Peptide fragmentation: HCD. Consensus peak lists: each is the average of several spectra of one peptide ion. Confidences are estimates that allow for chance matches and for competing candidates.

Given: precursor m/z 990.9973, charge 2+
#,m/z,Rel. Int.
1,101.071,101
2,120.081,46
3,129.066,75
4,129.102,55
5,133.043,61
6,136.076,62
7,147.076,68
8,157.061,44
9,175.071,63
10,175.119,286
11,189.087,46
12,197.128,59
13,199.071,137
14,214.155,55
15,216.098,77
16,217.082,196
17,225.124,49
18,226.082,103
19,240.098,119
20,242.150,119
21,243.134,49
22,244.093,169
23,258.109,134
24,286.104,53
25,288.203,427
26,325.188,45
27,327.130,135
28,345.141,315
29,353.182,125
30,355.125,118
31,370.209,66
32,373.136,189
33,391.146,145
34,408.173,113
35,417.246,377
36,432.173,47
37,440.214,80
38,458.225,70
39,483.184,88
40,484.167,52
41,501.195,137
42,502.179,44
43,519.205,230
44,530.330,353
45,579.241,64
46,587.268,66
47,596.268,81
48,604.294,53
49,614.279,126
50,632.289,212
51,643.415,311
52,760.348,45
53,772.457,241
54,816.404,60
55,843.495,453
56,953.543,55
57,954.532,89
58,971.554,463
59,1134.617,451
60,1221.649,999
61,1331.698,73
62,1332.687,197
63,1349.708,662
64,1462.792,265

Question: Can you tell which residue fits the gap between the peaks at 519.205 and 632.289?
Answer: Taking the difference yields 113.084, in agreement with leucine or isoleucine (L/I), residue mass 113.084.

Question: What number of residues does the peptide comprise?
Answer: Number of residues: 17.

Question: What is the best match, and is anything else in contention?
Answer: SSSEQLQSYQAEIIELR
Assignment confidence: 99%

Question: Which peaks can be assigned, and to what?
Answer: 101.071 [imm. Q] | 136.076 [imm. Y] | 147.076 [a_2] | 157.061 [b_2-H2O] | 175.071 [b_2] | 175.119 [y_1] | 189.087 [internal SE-CO] | 199.071 [internal SE-H2O] | 214.155 [internal QL-CO] | 216.098 [internal QS] | 217.082 [internal SE] | 225.124 [internal EI-H2O] | 240.098 [internal EQ-H2O] | 242.150 [internal QL] | 243.134 [internal EI] | 244.093 [b_3-H2O] | 258.109 [internal EQ] | 288.203 [y_2] | 327.130 [internal SEQ-H2O] | 345.141 [internal SEQ] | 370.209 [internal QLQ] | 373.136 [b_4-H2O] | 391.146 [b_4] | 417.246 [y_3] | 432.173 [internal SSEQ] | 458.225 [internal SEQL] | 501.195 [b_5-H2O] | 502.179 [b_5-NH3] | 519.205 [b_5] | 530.330 [y_4] | 604.294 [a_6] | 614.279 [b_6-H2O] | 632.289 [b_6] | 643.415 [y_5] | 760.348 [b_7] | 772.457 [y_6] | 843.495 [y_7] | 953.543 [y_8-H2O] | 954.532 [y_8-NH3] | 971.554 [y_8] | 1134.617 [y_9] | 1221.649 [y_10] | 1331.698 [y_11-H2O] | 1332.687 [y_11-NH3] | 1349.708 [y_11] | 1462.792 [y_12]